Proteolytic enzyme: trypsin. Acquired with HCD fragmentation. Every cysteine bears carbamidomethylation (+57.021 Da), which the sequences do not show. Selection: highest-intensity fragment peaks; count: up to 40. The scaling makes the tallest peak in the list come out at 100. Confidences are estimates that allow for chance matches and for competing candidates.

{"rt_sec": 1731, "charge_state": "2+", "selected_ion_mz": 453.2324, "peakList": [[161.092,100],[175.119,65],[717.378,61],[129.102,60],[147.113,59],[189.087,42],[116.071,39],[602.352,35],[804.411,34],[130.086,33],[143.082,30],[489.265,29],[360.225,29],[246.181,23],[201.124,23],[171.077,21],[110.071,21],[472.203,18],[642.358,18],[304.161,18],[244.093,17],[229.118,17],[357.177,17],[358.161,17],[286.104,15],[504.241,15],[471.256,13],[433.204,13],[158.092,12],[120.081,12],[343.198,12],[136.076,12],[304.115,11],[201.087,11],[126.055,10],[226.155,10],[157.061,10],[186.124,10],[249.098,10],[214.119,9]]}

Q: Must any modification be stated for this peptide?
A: Yes. Reportable: deamidation on N3.

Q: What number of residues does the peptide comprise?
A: It contains 8 residues.

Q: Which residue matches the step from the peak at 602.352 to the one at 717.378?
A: gap=115.026; residue=asparagine (N) with deamidation; residue mass=115.027

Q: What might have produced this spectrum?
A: TSN(deam)LENVK (99%)

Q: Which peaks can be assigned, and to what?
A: 161.092 = a2 | 717.378 = y6 | 129.102 = y1-H2O | 147.113 = y1 | 189.087 = b2 | 602.352 = y5 | 804.411 = y7 | 130.086 = y1-NH3 | 489.265 = y4 | 360.225 = y3 | 246.181 = y2 | 201.124 = N(deam)L-CO internal | 171.077 = b2-H2O | 472.203 = N(deam)LEN internal | 244.093 = EN internal | 229.118 = N(deam)L internal | 357.177 = LEN internal | 358.161 = N(deam)LE internal | 286.104 = b3-H2O | 471.256 = y4-H2O | 343.198 = y3-NH3 | 304.115 = b3 | 186.124 = NV-CO internal | 214.119 = NV internal

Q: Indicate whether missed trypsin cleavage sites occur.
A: Count: 0.

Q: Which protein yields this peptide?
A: Histamine N-methyltransferase (HNMT, P50135), residues 105 to 112.

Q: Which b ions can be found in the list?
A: b2 and b3.